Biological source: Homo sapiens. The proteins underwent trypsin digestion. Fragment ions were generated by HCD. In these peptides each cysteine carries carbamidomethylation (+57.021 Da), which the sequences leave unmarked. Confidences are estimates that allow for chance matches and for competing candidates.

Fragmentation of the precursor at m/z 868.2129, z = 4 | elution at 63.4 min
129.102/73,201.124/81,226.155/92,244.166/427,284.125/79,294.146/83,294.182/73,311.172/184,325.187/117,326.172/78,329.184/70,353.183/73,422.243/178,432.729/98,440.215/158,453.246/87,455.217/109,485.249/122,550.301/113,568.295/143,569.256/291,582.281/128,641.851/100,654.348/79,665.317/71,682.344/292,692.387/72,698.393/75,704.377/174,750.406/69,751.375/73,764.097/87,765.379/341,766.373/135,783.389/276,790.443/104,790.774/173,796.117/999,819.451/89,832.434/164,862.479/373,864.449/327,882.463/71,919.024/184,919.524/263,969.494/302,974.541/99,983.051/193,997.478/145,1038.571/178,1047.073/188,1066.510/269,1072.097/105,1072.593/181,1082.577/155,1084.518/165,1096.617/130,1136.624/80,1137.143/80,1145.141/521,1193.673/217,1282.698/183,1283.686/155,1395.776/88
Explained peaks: 244.166 y2 | 704.377 y6 | 832.434 y7 | 969.494 y8 | 485.249 y8²⁺ | 1082.577 y9 | 1282.698 y11 | 641.851 y11²⁺ | 1395.776 y12 | 698.393 y12²⁺ | 862.479 y15²⁺ | 919.024 y16²⁺ | 983.051 y17²⁺ | 1047.073 y18²⁺ | 1096.617 y19²⁺ | 1145.141 y20²⁺ | 1193.673 y21²⁺ | 796.117 y21³⁺ | 311.172 b3 | 440.215 b4 | 569.256 b5 | 682.344 b6 | 783.389 b7 | 882.463 b8 | 997.478 b9 | 1084.518 b10 | 129.102 y1-H2O | 226.155 y2-H2O | 974.541 y17-NH3²⁺ | 1038.571 y18-NH3²⁺ | 1136.624 y20-NH3²⁺ | 294.146 b3-NH3 | 665.317 b6-NH3 | 765.379 b7-H2O | 864.449 b8-H2O | 1066.510 b10-H2O | 654.348 a6 | 201.124 int(TV) | 294.182 int(PPV) | 325.187 int(PVQ) | 326.172 int(PVE) | 329.184 int(QIS) | 422.243 int(PPVQ) | 453.246 int(PVQQ) | 455.217 int(PVEE) | 550.301 int(PPVQQ) | 568.295 int(PVEEL) | 919.524 y16²⁺ 13C
Peptide matches: {"NPVEELTVDSPPVQQISQLLSLLHQGQFQPK": "95%"}
Mods: none
Molecular formula: C155H249N41O49
Theoretical neutral mass: 3468.8253 Da
Matched intensity: 84%
Protein's organism: Homo sapiens
Precursor neutral mass: 3468.822 Da
Residues whose order the peaks leave open: N1-V3, S17-L19, S21-L22, G26-Q29, P30-K31